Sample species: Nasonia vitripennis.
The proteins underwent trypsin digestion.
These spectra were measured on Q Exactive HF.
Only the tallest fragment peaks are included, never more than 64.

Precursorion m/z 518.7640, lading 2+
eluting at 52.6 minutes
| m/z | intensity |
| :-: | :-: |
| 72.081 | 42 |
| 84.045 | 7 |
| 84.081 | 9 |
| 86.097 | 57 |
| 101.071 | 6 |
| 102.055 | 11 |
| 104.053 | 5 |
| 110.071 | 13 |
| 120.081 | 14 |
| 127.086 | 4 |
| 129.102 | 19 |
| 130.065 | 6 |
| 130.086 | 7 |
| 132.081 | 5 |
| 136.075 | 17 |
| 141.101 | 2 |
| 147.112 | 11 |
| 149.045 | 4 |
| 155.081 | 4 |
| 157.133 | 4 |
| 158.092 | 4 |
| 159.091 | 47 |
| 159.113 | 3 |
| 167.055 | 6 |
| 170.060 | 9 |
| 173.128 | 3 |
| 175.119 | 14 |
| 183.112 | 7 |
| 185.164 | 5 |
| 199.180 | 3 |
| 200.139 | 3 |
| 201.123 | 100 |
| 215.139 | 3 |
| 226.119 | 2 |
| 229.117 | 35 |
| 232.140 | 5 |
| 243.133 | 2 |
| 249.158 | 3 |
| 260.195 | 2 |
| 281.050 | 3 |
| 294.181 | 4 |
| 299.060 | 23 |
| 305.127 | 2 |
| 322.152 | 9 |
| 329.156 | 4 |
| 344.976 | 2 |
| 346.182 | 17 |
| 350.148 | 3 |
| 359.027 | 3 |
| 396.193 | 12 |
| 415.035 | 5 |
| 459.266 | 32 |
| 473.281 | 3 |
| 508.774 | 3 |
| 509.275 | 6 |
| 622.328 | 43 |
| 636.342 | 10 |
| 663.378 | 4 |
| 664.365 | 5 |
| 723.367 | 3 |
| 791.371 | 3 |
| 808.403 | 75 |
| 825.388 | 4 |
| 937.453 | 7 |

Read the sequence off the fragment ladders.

With a charge of 2+, the precursor at m/z 518.7640 amounts to 1035.513 Da as a neutral molecule.

y series, C-terminal residue first, counted from water plus a proton (19.018):
y1 175.119: +156.101 = R
y2 232.140: +57.021 = G
y3 346.182: +114.042 = N
y4 459.266: +113.084 = L/I
y5 622.328: +163.062 = Y
y6 808.403: +186.075 = W
y7 937.453: +129.050 = E
MH+ exceeds the last y ion by 99.07, corresponding to V

The assignment is VEWYINGR, and calculation gives its mass as 1035.514 Da. The mass differences alone cannot distinguish L from I.

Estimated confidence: confident, 99%
Fragment annotation: imm. V at 72.081, imm. E-H2O at 84.045, imm. L/I at 86.097, imm. E at 102.055, imm. Y at 136.075, y1-NH3 at 158.092, imm. W at 159.091, y1 at 175.119, a2 at 201.123, b2 at 229.117, y2 at 232.140, int. WY-CO at 322.152, y3-NH3 at 329.156, y3 at 346.182, int. WY at 350.148, y6-NH3^2 at 396.193, y4 at 459.266, y5 at 622.328, y6 at 808.403, y7 at 937.453